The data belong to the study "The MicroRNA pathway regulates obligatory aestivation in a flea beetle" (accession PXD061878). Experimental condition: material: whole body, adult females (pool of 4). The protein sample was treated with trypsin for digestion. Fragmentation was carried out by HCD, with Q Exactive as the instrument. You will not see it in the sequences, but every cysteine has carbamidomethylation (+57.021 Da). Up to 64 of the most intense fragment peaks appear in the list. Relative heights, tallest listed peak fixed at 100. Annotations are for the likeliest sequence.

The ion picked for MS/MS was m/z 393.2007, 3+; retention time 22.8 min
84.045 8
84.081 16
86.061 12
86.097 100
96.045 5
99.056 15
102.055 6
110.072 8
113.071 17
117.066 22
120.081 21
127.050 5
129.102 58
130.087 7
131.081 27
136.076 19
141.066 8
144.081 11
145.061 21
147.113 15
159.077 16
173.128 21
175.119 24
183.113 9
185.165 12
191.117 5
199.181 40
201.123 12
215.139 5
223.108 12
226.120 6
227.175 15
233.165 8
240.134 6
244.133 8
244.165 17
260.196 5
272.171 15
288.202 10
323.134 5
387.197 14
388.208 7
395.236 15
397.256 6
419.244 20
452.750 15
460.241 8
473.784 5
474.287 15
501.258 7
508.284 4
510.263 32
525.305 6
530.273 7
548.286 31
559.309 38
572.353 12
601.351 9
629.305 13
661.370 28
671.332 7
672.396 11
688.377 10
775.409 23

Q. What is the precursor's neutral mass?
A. 1176.580 Da = 3 × (m/z − 1.00728).

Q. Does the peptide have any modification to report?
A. No.

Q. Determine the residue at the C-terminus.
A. Arginine [R].

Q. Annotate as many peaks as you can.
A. y1 (175.119), y2 (288.202), y3 (419.244), y4 (548.286), y5 (661.370), y6++ (395.236), y7++ (452.750), y8++ (510.263), b2 (159.077), y4-H2O (530.273), y8-H2O++ (501.258), b2-H2O (141.066), a2 (131.081), prec-H2O+++ (387.197), imm(E-H2O) (84.045), imm(K-NH3) (84.081), imm(L/I) (86.097), imm(E) (102.055)

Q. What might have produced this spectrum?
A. {"GTDDKLEMIR": "very strong"}

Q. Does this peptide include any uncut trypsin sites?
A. Number missed: 1, directly after K5.